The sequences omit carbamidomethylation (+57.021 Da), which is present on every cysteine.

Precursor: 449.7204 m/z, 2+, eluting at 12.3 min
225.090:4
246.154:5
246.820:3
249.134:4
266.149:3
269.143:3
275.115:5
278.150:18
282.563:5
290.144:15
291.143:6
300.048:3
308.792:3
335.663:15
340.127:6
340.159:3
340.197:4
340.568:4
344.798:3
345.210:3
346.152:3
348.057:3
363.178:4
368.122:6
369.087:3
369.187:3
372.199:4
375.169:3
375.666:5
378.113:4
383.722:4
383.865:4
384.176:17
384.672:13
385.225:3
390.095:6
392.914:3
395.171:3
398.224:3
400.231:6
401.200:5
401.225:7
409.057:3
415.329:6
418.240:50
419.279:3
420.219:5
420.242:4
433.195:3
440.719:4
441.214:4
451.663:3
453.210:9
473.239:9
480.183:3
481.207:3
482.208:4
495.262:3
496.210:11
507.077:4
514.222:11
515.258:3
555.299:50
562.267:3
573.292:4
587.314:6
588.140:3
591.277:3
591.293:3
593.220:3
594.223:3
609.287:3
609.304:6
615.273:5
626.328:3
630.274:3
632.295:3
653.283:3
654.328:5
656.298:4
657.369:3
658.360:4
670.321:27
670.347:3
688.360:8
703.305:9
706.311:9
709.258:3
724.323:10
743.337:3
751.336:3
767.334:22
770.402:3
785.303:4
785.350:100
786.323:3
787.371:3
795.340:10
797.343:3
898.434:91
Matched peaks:
- 290.144: y2 +DR
- 418.240: y3 +K
- 555.299: y4 +H
- 278.150: y4^2+
- 670.321: y5 +D
- 335.663: y5^2+
- 785.350: y6 +D
- 481.207: b4
- 609.304: b5 +K
- 724.323: b6 +D
- 400.231: y3-H2O
- 269.143: y4-H2O^2+
- 767.334: y6-H2O
- 384.176: y6-H2O^2+
- 384.672: y6-NH3^2+
- 591.293: b5-H2O
- 706.311: b6-H2O
- 453.210: a4
- 440.719: precursor-H2O^2+
- 441.214: precursor-NH3^2+
- 898.434: precursor
- 368.122: internal DDH
- 496.210: internal DDHK
Best candidate: LDDHKDR
ID confidence: confident, 99%
Modifications: none; Calculated mass: 897.4304 Da; Precursor mass error: -4.7 ppm; Share of listed intensity explained: 61%; Cleavages seen: 6 of 6; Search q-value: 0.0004; Organism: Caulobacter vibrioides; Observed mass: 897.426 Da; Specificity: one end was not made by the enzyme

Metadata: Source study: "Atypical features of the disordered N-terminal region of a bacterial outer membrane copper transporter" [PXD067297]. Species: Caulobacter vibrioides NA1000. Sample details: strain: NA1000; medium: PYE. Enzyme used for proteolysis: trypsin. Instrument: timsTOF Pro.